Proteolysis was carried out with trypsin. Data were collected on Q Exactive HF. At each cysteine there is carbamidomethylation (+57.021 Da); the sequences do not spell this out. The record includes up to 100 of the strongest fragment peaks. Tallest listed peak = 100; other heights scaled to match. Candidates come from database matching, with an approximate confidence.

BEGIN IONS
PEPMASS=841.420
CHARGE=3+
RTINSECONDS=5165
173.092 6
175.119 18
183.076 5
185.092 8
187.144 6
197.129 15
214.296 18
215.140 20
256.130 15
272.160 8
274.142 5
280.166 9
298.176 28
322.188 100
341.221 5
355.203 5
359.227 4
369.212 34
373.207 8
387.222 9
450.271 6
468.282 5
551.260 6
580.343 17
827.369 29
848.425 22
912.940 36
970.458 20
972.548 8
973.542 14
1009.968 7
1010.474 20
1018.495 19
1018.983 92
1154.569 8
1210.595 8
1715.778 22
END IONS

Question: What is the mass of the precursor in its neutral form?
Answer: Evaluating 3 × (m/z − 1.00728) gives 2521.238 Da.

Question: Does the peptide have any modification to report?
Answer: The answer is yes: deamidation on N7.

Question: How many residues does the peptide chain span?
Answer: Residue count: 21.

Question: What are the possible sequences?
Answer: LTTAVPN(+0.98)ELRIELEDFENDFR (prob. 99%)

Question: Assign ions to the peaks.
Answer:
  175.119 y1
  322.188 y2
  551.260 y4
  827.369 y6
  848.425 y13++
  912.940 y14++
  970.458 y15++
  1018.983 y16++
  1154.569 y19++
  215.140 b2
  387.222 b4
  1009.968 y16-H2O++
  1010.474 y16-NH3++
  197.129 b2-H2O
  298.176 b3-H2O
  369.212 b4-H2O
  468.282 b5-H2O
  187.144 a2
  359.227 a4
  173.092 internal-TA
  256.130 internal-TTA-H2O
  272.160 internal-TAV
  274.142 internal-TTA
  373.207 internal-TTAV

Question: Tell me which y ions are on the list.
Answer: y1, y2, y4, y6, y13, y14, y15, y16 and y19.

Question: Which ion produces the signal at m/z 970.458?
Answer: At m/z 970.458 the ion is y15++, which denotes the last 15 residues (NELRIELEDFENDFR), charge 2+.

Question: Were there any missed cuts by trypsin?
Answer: Uncut after R10; total 1.

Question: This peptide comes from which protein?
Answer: Fibrinogen C-terminal domain-containing protein (DPMN_008971, A0A9D4RXT6), residues 228 to 248.